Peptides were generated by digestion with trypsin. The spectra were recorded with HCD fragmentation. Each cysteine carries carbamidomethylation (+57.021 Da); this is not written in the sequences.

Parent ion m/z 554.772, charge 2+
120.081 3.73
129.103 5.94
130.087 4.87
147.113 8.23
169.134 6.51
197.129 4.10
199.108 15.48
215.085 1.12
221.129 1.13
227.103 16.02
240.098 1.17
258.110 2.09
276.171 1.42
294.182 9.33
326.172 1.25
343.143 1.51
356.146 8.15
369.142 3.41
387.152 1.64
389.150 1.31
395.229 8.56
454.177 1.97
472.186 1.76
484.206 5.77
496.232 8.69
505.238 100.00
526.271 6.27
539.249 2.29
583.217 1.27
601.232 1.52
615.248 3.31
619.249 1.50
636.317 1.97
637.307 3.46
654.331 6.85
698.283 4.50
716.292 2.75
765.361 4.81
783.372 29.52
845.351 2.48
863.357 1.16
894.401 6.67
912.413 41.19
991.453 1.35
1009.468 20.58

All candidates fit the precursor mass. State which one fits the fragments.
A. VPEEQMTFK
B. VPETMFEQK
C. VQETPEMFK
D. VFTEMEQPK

The answer is A, VPEEQMTFK.

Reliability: secure, 99%
Marked peaks:
120.081  imm(F)
129.103  y1-H2O
130.087  y1-NH3
147.113  y1
169.134  a2
197.129  b2
199.108  PE-CO internal
227.103  PE internal
240.098  EQ-H2O internal
258.110  EQ internal
276.171  y2-H2O
294.182  y2
326.172  b3
356.146  PEE internal
369.142  EEQ-H2O internal
387.152  EEQ internal
389.150  EQM internal
395.229  y3
484.206  PEEQ internal
496.232  y8-H2O^2
505.238  y8^2
526.271  y4
615.248  PEEQM internal
636.317  y5-H2O
637.307  y5-NH3
654.331  y5
716.292  PEEQMT internal
765.361  y6-H2O
783.372  y6
894.401  y7-H2O
912.413  y7
991.453  y8-H2O
1009.468  y8